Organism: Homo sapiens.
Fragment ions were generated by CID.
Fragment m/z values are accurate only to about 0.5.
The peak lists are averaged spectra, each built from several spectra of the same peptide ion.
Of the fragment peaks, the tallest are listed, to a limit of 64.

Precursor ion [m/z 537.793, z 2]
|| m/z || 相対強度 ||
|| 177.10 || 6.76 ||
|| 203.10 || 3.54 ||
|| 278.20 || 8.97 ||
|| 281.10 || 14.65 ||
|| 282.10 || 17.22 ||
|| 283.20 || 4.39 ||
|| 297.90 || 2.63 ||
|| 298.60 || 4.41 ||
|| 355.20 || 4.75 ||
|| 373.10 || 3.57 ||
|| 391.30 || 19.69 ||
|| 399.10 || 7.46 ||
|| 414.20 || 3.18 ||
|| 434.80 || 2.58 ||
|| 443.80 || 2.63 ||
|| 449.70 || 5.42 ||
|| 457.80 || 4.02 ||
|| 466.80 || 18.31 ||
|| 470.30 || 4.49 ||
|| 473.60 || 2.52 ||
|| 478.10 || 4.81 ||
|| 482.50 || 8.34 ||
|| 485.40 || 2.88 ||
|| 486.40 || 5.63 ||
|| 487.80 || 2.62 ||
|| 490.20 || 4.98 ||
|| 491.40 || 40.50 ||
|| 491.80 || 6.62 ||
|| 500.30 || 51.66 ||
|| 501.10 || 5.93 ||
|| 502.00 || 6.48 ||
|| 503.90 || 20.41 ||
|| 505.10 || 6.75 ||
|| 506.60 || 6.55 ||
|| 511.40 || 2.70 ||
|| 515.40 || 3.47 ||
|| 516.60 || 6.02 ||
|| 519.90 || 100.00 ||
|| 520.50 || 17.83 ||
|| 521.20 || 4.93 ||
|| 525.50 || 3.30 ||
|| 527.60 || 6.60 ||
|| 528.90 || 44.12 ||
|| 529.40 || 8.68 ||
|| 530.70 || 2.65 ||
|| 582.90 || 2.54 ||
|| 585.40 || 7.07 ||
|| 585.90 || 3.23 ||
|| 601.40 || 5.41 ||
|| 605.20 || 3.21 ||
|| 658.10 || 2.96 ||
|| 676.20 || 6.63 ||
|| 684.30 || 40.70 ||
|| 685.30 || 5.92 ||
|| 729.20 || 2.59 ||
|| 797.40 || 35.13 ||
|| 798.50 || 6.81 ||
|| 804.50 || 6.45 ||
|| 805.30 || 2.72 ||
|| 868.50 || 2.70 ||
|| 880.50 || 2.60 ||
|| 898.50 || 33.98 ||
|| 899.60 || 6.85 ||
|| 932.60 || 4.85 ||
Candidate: AAQKADVLTTG
Est. probability: 99%
Other possibilities: n/a
Mods: none; Elemental formula: C45H79N13O17; Protein: Catalase (CAT, P04040); Organism: Homo sapiens; Residues whose order the peaks leave open: K4-A5
Marked peaks:
177.10  y2
278.20  y3
391.30  y4
490.20  y5
804.50  y8
932.60  y9
466.80  y9++
470.30  b5
585.40  b6
684.30  b7
797.40  b8
898.50  b9
500.30  b10++
880.50  b9-H2O
528.90  parent-H2O++
685.30  b7 M+1
798.50  b8 M+1
899.60  b9 M+1